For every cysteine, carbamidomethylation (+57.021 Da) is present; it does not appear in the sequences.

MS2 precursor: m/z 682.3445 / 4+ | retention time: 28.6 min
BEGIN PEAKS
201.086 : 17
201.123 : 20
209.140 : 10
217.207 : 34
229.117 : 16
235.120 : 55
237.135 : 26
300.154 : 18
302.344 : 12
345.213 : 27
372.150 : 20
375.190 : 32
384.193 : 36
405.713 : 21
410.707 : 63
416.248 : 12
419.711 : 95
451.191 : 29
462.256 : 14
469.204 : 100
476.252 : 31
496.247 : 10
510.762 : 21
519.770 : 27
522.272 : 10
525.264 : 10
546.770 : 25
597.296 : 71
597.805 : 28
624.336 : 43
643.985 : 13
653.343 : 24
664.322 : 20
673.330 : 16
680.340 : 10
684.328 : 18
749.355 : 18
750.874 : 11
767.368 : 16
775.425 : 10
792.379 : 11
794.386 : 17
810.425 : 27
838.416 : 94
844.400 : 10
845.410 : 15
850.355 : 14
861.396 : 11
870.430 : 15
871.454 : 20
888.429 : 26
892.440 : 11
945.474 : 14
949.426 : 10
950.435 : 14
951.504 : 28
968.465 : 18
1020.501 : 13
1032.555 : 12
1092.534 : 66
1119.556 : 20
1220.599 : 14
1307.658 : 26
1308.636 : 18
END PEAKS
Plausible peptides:
  HREVTGSALSTSASLHPPTASAVPHSE (prob. 90%)
Modified residues: none
Monoisotopic mass: 2725.3420 Da
Bond coverage: 12 of 26
Precursor neutral mass: 2725.349 Da
Peak annotations: 201.12 = internal VT, 229.12 = internal EV, 235.12 = internal HP, 372.15 = y3, 375.19 = b7-H2O^2, 384.19 = b7^2, 410.71 = b8-H2O^2, 419.71 = b8^2, 451.19 = y4-H2O, 469.20 = y4, 476.25 = b9^2, 510.76 = b10-H2O^2, 519.77 = b10^2, 522.27 = b4, 525.26 = internal PPTASA, 546.77 = y11^2, 643.99 = b19^3, 680.34 = b6, 684.33 = b14-NH3^2, 749.36 = b7-H2O, 750.87 = y15^2, 767.37 = b7, 794.39 = y16^2, 838.42 = b8, 888.43 = y18^2, 951.50 = b9, 1092.53 = y11

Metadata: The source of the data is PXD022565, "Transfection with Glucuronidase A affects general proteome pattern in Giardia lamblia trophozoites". The sample was prepared from Giardia duodenalis assemblage B. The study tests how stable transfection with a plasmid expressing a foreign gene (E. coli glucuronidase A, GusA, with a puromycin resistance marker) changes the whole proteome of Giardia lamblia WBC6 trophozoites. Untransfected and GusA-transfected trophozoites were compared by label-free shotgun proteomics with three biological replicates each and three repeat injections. Conditions of this sample: strain: WBC6; material: trophozoites; genotype: wild type (untransfected); medium: modified TYI-S-33. Proteins were cut into peptides with trypsin. Instrument used: Q Exactive HF. Fragmentation used: HCD.